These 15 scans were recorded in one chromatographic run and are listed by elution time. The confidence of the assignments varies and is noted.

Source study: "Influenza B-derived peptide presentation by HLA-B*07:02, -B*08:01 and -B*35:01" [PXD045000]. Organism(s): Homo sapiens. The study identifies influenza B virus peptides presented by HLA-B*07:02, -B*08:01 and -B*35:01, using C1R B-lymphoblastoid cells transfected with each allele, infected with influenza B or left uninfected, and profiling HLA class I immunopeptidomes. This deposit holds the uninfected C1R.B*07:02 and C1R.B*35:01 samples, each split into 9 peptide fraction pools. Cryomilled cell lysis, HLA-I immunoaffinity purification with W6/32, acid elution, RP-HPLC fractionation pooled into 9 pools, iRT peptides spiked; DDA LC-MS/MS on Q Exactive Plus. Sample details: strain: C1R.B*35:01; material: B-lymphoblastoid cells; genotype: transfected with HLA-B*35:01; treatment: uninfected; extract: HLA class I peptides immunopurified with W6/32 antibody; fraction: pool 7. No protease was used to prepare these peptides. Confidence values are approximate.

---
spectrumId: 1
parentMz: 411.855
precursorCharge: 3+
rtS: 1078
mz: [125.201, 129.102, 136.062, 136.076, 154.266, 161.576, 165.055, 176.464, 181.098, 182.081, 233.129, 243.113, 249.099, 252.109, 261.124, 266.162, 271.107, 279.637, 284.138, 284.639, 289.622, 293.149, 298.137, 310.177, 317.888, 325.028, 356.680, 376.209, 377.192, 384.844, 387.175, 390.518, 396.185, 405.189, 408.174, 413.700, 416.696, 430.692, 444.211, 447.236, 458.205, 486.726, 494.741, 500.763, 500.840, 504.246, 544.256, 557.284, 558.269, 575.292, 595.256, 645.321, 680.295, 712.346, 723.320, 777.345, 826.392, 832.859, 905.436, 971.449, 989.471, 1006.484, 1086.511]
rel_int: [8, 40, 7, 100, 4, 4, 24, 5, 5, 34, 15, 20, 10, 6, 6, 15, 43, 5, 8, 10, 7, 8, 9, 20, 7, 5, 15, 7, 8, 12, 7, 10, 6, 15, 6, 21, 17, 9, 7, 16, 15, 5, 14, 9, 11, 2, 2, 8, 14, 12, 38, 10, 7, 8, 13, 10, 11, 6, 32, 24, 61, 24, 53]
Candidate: M[+15.9949]PYNHQHKY (99%)
Chemical formula: C55H76N16O15S; Matched intensity: 52%
Identified fragments: immonium Y (136.076) | y7 (989.471) | y8 (1086.511) | y1 (182.081) | y6++ (413.700) | y2 (310.177) | y3 (447.236) | b4-CH4SO (458.205) | int(HK) (266.162) | y5++ (356.680) | int(PY-CO) (233.129) | y6-NH3++ (405.189) | y4-NH3 (558.269) | b6-CH4SO (723.320) | y4 (575.292) | y6 (826.392) | int(PYNHQH) (777.345) | p-CH4SO+++ (390.518) | y2-NH3 (293.149) | y4-H2O (557.284) | y5 (712.346) | int(NH) (252.109) | int(PY) (261.124) | y7-NH3++ (486.726) | y4-NH3++ (279.637) | b2-CH4SO (181.098)

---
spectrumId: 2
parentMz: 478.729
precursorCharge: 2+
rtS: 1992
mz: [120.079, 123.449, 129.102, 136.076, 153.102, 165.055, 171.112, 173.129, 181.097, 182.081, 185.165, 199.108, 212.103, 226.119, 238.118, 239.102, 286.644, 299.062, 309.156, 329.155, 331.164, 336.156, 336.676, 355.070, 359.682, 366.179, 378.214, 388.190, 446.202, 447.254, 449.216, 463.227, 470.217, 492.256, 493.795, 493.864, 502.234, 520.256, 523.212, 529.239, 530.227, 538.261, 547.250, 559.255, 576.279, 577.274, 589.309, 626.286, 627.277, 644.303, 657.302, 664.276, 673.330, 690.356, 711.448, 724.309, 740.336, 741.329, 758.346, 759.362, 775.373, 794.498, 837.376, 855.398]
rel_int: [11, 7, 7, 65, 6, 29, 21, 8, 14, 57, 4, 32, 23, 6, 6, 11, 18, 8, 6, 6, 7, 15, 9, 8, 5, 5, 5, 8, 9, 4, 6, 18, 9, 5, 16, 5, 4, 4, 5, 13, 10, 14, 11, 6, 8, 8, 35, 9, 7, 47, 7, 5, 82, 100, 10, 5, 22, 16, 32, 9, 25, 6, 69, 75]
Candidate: TPTGAVM[+15.9949]TY (50%)
Identified fragments: y8 (855.398) | y8-H2O (837.376) | immonium Y (136.076) | y1 (182.081) | y7 (758.346) | b2 (199.108) | b8 (775.373) | y7-H2O (740.336) | a2 (171.112) | b2-H2O (181.097) | y4 (529.239) | p-NH3++ (470.217) | y6 (657.302)

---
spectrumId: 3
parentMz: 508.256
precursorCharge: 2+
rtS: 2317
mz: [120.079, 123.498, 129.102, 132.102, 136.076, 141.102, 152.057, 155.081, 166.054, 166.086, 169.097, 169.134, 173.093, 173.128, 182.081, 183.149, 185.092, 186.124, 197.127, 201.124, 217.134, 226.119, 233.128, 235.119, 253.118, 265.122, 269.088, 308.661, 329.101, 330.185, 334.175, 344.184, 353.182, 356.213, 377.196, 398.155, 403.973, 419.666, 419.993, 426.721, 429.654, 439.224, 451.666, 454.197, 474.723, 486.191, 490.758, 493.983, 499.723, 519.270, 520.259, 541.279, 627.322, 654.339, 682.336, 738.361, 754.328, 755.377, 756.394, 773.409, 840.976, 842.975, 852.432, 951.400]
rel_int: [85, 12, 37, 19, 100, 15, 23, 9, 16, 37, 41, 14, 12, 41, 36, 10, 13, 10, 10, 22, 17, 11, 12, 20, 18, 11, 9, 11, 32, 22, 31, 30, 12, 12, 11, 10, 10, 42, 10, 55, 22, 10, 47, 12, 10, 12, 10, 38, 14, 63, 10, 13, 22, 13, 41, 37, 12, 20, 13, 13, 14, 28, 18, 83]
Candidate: YPQGVHPAF (99%)
Chemical formula: C49H66N12O12; Matched intensity: 35%
Identified fragments: immonium Y (136.076) | immonium F (120.079) | int(PQGVH) (519.270) | y8++ (426.721) | b6 (682.336) | y7-NH3 (738.361) | y1 (166.086) | y3 (334.175) | y6 (627.322) | y7 (755.377) | y8 (852.432) | a6 (654.339) | a2 (233.128)

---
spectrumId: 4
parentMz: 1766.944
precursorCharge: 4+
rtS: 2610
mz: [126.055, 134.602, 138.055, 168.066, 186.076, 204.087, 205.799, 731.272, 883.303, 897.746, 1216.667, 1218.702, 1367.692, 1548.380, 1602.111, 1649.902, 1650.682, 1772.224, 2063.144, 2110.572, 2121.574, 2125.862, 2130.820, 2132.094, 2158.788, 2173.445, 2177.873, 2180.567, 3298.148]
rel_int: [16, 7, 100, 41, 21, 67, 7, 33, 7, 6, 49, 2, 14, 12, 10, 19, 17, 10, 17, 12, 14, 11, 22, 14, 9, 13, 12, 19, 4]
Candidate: no confident match

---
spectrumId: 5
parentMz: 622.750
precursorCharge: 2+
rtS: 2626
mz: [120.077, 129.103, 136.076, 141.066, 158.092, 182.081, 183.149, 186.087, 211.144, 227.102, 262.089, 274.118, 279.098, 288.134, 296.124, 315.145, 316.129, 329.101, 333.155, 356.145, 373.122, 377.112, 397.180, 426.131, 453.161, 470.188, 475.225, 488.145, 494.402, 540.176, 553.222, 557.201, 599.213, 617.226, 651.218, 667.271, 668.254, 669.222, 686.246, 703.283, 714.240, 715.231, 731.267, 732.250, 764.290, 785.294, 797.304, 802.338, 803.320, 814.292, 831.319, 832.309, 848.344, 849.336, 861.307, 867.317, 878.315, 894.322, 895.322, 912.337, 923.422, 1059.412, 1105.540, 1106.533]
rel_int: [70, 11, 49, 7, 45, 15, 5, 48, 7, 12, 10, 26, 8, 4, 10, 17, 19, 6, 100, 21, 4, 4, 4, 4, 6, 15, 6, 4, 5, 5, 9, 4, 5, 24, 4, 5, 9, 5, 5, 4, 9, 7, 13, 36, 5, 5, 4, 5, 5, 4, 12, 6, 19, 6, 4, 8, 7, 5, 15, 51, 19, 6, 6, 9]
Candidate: NAFPEENM[+15.9949]NY (99%)
Chemical formula: C53H73N13O20S; Matched intensity: 58%
Identified fragments: b3 (333.155) | y7 (912.337) | immonium Y (136.076) | b2 (186.087) | a2 (158.092) | int(PEENM[+15.9949]) (617.226) | int(PEE) (356.145) | y7-CH4SO (848.344) | b3-NH3 (316.129) | b3-H2O (315.145) | int(PEEN) (470.188) | y1 (182.081) | y7-NH3 (895.322) | int(PEENM[+15.9949]N) (731.267) | int(PE) (227.102) | y2 (296.124) | y2-NH3 (279.098) | y8 (1059.412) | y7-H2O (894.322) | y5-NH3 (669.222) | y5 (686.246) | y4-NH3 (540.176) | b7 (802.338) | y4 (557.201) | y3-NH3 (426.131)

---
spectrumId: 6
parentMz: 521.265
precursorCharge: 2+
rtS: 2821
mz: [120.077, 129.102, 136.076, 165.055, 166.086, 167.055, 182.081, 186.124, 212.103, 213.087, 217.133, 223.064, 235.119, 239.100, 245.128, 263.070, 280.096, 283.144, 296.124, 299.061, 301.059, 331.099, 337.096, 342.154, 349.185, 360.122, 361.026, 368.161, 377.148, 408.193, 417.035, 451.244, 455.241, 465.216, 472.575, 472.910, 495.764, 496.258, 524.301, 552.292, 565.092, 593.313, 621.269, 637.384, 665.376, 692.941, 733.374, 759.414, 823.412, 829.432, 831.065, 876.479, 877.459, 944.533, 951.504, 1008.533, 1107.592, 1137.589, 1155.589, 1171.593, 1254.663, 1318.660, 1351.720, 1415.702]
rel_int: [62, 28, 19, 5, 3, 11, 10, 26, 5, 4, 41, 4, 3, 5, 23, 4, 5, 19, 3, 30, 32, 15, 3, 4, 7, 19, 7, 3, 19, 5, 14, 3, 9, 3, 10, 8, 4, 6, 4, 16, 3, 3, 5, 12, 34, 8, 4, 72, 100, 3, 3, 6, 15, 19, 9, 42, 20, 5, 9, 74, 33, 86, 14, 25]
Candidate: LPHGFLPNM[+15.9949] (90%)
Chemical formula: C48H72N12O12S; Matched intensity: 11%
Identified fragments: b6 (665.376) | y3-NH3 (360.122) | y3 (377.148) | b5 (552.292) | a6 (637.384) | b8 (876.479) | y2 (280.096) | a5 (524.301) | y2-NH3 (263.070)

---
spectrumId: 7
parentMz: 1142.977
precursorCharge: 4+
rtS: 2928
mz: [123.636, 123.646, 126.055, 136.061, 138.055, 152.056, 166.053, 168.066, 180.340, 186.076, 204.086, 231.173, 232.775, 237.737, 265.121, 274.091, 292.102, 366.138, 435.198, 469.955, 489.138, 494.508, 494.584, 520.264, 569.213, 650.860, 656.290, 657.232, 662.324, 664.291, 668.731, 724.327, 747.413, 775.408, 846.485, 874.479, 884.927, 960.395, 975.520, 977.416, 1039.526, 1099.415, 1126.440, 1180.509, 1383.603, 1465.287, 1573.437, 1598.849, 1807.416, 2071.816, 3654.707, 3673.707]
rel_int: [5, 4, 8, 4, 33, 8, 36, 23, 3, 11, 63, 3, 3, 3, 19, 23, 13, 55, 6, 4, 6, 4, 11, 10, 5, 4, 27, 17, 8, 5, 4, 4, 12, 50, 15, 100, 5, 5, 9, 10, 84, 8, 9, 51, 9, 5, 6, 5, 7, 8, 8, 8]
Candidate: unidentified

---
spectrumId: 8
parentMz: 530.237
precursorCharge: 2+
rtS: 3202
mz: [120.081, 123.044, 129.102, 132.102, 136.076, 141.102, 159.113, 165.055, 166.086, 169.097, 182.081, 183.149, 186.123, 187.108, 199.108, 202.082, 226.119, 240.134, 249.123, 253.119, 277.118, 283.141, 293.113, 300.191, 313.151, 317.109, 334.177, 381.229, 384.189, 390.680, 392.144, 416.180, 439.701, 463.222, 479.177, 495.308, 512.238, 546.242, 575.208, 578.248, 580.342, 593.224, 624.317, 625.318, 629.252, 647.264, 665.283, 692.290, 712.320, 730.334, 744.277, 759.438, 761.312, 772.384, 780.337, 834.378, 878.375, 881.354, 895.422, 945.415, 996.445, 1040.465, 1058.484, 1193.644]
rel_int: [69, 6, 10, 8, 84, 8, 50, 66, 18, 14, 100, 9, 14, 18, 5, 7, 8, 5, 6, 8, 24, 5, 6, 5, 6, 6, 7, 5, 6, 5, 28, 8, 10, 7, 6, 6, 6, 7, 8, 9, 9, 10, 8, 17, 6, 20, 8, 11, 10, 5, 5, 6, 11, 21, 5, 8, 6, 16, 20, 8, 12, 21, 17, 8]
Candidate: SVFEDSNVY (95%)
Chemical formula: C47H66N10O18; Matched intensity: 51%
Identified fragments: y1 (182.081) | immonium Y (136.076) | immonium F (120.081) | a2 (159.113) | int(FED) (392.144) | int(FE) (277.118) | b6-H2O (647.264) | b2 (187.108) | b2-H2O (169.097) | b7-H2O (761.312) | b5 (578.248) | int(DSNV) (416.180) | b6 (665.283) | int(SN) (202.082) | b3 (334.177) | b4 (463.222) | int(DSN) (317.109) | int(FEDS) (479.177) | b8 (878.375) | int(FE-CO) (249.123)

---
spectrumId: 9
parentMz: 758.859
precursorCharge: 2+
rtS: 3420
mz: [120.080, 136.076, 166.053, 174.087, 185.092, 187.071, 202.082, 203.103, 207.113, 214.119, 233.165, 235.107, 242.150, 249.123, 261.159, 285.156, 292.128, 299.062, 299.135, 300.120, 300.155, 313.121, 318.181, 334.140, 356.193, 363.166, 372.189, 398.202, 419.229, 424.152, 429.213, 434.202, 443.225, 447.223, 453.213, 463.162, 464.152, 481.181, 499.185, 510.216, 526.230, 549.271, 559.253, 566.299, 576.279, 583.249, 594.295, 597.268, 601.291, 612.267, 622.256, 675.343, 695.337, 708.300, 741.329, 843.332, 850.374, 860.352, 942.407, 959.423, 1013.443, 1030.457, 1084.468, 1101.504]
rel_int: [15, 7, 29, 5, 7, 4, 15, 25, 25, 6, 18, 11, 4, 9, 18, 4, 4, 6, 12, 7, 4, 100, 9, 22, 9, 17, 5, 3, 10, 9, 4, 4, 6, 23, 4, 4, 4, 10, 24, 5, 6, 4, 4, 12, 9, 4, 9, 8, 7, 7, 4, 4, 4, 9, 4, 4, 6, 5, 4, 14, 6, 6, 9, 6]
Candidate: SFQYGYNVAAVNSP (99%)
Chemical formula: C69H97N17O22; Matched intensity: 33%
Identified fragments: a2 (207.113) | y2 (203.103) | b3 (363.166) | immonium F (120.080) | b8 (959.423) | y3-H2O (299.135) | b2 (235.107) | int(NVAA) (356.193) | b10-NH3 (1084.468) | immonium Y (136.076) | y2-H2O (185.092) | y3-NH3 (300.120) | b4 (526.230) | b9 (1030.457) | b10 (1101.504) | b9-NH3 (1013.443) | int(AVNS) (372.189) | b7 (860.352) | b5 (583.249) | int(NVA) (285.156) | int(GYNV) (434.202) | b8-NH3 (942.407) | int(VAA) (242.150) | b7-NH3 (843.332) | y4-H2O (398.202)

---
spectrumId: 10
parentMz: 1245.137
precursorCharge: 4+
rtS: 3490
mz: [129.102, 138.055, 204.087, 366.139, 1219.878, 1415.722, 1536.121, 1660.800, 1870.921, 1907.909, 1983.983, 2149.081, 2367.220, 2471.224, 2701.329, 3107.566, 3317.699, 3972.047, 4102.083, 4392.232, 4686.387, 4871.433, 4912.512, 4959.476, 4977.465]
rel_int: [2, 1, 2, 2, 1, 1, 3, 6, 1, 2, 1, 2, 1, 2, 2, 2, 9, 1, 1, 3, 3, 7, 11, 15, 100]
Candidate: not identified

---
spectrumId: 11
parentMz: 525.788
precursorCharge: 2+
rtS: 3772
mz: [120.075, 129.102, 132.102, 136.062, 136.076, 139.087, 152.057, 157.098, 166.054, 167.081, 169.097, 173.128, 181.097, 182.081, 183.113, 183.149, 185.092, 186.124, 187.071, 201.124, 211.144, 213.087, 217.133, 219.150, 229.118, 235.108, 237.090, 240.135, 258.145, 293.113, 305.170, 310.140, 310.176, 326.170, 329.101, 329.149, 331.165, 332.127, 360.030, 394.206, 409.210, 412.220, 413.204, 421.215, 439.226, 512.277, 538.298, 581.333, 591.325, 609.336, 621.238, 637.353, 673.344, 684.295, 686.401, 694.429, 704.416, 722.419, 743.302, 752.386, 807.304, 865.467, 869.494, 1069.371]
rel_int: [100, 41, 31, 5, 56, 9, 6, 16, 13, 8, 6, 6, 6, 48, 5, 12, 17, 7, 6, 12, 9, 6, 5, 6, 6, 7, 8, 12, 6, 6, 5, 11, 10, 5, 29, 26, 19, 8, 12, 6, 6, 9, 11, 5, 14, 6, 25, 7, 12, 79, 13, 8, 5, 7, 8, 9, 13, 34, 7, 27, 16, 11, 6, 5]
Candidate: HSTLVALFY (90%)
Chemical formula: C51H75N11O13; Matched intensity: 35%
Identified fragments: b6 (609.336) | immonium Y (136.076) | y1 (182.081) | b7 (722.419) | y2 (329.149) | b5 (538.298) | b4 (439.226) | b7-H2O (704.416) | b6-H2O (591.325) | a7 (694.429) | b8 (869.494) | b6++ (305.170) | b4-H2O (421.215)
Probable co-eluting peptide: SPIDVVEKY, 2+, precursor 525.28. Ions: b2 (185.092) | y2 (310.176) | b4 (413.204) | y5 (637.353) | y6 (752.386) | y7 (865.467)

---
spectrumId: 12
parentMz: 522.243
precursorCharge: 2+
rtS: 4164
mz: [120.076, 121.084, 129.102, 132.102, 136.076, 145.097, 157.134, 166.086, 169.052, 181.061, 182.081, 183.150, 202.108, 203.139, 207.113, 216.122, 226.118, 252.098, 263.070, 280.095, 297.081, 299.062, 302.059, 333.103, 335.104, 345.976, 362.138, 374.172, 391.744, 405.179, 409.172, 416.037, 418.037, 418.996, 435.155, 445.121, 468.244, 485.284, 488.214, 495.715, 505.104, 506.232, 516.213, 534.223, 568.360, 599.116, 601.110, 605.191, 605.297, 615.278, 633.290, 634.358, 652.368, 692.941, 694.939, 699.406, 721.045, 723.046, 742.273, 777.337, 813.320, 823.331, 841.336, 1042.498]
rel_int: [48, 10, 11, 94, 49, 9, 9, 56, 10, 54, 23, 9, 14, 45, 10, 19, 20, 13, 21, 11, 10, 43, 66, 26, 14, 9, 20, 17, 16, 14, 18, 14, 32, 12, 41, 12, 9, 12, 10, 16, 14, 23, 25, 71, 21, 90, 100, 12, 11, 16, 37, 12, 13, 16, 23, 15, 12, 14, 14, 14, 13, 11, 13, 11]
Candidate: none found

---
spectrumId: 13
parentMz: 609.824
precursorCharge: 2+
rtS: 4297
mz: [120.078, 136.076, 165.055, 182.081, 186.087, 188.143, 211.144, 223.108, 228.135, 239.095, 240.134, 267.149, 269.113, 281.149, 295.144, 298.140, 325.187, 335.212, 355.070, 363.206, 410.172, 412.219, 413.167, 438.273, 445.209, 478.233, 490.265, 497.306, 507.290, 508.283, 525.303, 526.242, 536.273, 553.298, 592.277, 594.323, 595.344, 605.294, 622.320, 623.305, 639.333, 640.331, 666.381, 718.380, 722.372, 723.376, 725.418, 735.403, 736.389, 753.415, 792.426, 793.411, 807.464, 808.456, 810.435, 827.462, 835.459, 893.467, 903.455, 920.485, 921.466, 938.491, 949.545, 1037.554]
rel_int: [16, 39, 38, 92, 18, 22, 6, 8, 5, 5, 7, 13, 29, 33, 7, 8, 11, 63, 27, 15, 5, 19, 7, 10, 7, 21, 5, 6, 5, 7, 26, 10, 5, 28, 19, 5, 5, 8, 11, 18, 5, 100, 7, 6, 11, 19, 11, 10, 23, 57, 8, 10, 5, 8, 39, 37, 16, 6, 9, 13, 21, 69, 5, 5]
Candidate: SPLNLDIGQVY (99%)
Chemical formula: C55H87N13O18; Matched intensity: 60%
Identified fragments: b6 (640.331) | y1 (182.081) | b9 (938.491) | b7 (753.415) | b8 (810.435) | immonium Y (136.076) | y2 (281.149) | int(PLNLD) (553.298) | b5 (525.303) | b7-NH3 (736.389) | y8 (921.466) | b4 (412.219) | b6-NH3 (623.305) | int(GQ) (186.087) | b9-H2O (920.485) | a7 (725.418) | int(PLN) (325.187) | b6-H2O (622.320) | int(PLNL) (438.273) | b7-H2O (735.403) | b8-NH3 (793.411) | y8-H2O (903.455) | b8-H2O (792.426) | int(PLNLDI) (666.381) | a5 (497.306) | int(PL) (211.144) | int(LN) (228.135) | b10 (1037.554) | b5-H2O (507.290)

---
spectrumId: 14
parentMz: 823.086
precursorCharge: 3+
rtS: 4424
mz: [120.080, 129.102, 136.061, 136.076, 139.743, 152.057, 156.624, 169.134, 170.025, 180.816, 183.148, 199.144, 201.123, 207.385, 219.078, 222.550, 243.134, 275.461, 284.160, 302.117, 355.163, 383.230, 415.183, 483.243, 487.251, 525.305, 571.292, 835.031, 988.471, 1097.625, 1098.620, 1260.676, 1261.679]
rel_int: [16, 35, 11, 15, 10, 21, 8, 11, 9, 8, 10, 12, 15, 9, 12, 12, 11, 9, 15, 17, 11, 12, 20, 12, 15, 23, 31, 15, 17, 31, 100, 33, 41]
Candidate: unknown

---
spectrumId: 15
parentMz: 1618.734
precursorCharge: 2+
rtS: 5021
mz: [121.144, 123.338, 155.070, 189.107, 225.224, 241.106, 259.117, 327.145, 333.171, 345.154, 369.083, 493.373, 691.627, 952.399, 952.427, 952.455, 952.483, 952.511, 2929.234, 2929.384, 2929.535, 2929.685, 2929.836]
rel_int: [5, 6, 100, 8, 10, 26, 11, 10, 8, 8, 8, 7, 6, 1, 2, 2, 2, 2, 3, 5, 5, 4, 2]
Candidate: unknown